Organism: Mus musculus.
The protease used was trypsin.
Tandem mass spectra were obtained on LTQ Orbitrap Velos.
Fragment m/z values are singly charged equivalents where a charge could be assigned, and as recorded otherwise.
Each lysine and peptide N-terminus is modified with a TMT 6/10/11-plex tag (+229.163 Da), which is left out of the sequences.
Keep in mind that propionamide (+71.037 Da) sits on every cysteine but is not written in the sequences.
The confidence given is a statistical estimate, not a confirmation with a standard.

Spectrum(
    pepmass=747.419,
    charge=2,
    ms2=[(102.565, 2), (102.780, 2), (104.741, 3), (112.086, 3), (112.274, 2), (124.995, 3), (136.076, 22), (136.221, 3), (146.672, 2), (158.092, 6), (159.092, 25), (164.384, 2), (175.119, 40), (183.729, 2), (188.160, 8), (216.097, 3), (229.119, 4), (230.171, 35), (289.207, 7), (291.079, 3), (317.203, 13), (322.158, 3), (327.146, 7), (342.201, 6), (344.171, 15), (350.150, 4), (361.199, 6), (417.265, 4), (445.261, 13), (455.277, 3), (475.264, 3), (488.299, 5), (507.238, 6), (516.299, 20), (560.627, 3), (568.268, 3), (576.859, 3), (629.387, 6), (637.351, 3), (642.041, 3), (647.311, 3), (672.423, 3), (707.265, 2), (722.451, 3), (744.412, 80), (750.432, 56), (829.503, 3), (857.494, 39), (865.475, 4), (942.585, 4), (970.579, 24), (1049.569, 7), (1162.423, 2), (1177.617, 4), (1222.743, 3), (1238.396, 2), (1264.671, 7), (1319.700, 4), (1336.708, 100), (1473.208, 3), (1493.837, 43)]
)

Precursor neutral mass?
That works out to 1492.823 Da: (m/z − 1.00728) × 2.

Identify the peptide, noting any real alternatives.
1. SQAIDLLYWR	0.99

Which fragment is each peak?
175.119 -> y1+ +R, 361.199 -> y2+ +W, 637.351 -> y4+ +LY, 750.432 -> y5+ +L, 317.203 -> b1+ +S, 445.261 -> b2+ +Q, 516.299 -> b3+ +A, 629.387 -> b4+ +I, 744.412 -> b5+ +D, 857.494 -> b6+ +L, 970.579 -> b7+ +L, 158.092 -> y1-NH3+, 344.171 -> y2-NH3+, 507.238 -> y3-NH3+, 289.207 -> a1+, 417.265 -> a2+, 488.299 -> a3+, 829.503 -> a6+, 942.585 -> a7+, 1493.837 -> precursor+, 229.119 -> int. ID, 322.158 -> int. YW-CO, 342.201 -> int. IDL, 350.150 -> int. YW, 112.086 -> imm(R-NH3), 136.076 -> imm(Y), 159.092 -> imm(W), 230.171 -> whole tag

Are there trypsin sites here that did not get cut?
No missed sites.

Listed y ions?
y1, y2, y4 and y5.

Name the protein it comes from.
Reticulon (Rtn1, A3QM89), residues 64 to 73.